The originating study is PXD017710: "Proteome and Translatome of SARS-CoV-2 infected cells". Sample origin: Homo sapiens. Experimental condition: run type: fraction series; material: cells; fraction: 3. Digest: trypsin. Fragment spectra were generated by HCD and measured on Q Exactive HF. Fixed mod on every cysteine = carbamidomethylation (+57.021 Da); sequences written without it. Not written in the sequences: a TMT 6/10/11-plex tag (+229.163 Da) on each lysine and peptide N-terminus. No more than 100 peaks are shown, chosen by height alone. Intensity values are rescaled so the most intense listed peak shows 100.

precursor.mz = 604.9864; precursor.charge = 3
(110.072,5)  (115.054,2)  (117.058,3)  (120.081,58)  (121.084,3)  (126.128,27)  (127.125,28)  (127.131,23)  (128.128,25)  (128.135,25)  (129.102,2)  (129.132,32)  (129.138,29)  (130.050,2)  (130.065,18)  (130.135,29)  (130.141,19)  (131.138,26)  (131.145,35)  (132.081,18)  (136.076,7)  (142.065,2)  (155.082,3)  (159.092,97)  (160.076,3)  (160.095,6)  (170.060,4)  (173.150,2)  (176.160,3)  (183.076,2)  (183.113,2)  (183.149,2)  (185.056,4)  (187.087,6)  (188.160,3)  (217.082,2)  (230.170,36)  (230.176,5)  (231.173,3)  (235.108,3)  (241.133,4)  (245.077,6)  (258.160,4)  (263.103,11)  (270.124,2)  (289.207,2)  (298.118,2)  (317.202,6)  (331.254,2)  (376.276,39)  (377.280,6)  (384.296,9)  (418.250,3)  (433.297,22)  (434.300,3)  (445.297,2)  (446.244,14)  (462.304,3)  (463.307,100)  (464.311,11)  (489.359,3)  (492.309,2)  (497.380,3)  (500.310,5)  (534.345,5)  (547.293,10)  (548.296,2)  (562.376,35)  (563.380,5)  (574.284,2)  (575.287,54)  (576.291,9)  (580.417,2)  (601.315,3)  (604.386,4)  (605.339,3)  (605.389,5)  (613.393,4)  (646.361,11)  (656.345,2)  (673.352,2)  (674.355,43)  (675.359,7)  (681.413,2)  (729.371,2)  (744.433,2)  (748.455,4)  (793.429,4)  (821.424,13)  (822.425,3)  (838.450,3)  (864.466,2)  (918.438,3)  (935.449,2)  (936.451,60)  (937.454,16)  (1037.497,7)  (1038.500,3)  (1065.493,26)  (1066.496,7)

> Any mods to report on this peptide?
No, there is none to report.

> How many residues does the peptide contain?
The peptide has 11 residues.

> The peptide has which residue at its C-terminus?
The residue is lysine (K).

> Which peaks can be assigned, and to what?
376.276 -> y1, 463.307 -> y2, 562.376 -> y3, 748.455 -> y4, 317.202 -> b1, 446.244 -> b2, 575.287 -> b3, 674.355 -> b4, 821.424 -> b5, 936.451 -> b6, 1065.493 -> b7, 445.297 -> y2-H2O, 656.345 -> b4-H2O, 918.438 -> b6-H2O, 289.207 -> a1, 418.250 -> a2, 547.293 -> a3, 646.361 -> a4, 793.429 -> a5, 1037.497 -> a7, 217.082 -> DE-CO internal, 235.108 -> FD-CO internal, 245.077 -> DE internal, 263.103 -> FD internal, 120.081 -> immonium F, 159.092 -> immonium W, 230.170 -> intact tag, 126.128 -> tag reporter, 127.125 -> tag reporter, 127.131 -> tag reporter, 128.128 -> tag reporter, 128.135 -> tag reporter, 129.132 -> tag reporter, 129.138 -> tag reporter, 130.135 -> tag reporter, 130.141 -> tag reporter, 131.138 -> tag reporter, 131.145 -> tag reporter, 121.084 -> immonium F iso1, 160.095 -> immonium W iso1, 231.173 -> intact tag iso1, 377.280 -> y1 iso1, 464.311 -> y2 iso1, 548.296 -> a3 iso1, 563.380 -> y3 iso1, 576.291 -> b3 iso1, 675.359 -> b4 iso1, 822.425 -> b5 iso1, 937.454 -> b6 iso1, 1038.500 -> a7 iso1, 1066.496 -> b7 iso1

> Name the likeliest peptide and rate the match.
* SEEVFDEWVSK - 99%

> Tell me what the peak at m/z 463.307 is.
The peak at m/z 463.307 comes from y2, that is, the last 2 residues (SK), charge 1+.

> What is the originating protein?
Oxysterol-binding protein-related protein 3 (OSBPL3, Q9H4L5), residues 130 to 140.